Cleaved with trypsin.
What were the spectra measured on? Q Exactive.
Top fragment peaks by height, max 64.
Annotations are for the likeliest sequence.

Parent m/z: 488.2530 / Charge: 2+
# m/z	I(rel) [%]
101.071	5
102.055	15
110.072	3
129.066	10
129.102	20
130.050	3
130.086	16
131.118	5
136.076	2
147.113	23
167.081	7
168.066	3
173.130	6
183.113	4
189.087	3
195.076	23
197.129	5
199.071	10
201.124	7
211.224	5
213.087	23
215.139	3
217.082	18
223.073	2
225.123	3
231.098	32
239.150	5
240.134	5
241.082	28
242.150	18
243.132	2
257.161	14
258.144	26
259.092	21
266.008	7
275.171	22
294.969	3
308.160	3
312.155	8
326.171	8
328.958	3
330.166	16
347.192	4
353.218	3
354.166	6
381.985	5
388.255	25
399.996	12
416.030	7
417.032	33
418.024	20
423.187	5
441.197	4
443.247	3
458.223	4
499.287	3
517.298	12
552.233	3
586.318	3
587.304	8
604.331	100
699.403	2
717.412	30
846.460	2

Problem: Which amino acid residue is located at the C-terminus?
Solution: Lysine, symbol K.

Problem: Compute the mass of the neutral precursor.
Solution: The expression (m/z − 1.00728) × 2 evaluates to 974.491 Da.

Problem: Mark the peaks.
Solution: Imm-Q (101.071), a1 (102.055), y1-H2O (129.102), y1-NH3 (130.086), y1 (147.113), IS-CO internal (173.130), IS-H2O internal (183.113), SE-CO internal (189.087), SE-H2O internal (199.071), IS internal (201.124), EI-CO internal (215.139), SE internal (217.082), EI-H2O internal (225.123), a2 (231.098), b2-H2O (241.082), LQ internal (242.150), EI internal (243.132), y2-H2O (257.161), y2-NH3 (258.144), b2 (259.092), y2 (275.171), EIS-H2O internal (312.155), EIS internal (330.166), b3-H2O (354.166), y3 (388.255), b4-H2O (441.197), ISEL internal (443.247), SELQ internal (458.223), y4-H2O (499.287), y4 (517.298), y5-H2O (586.318), y5-NH3 (587.304), y5 (604.331), y6-H2O (699.403), y6 (717.412), y7 (846.460)

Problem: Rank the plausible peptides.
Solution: EEISELQK, 99%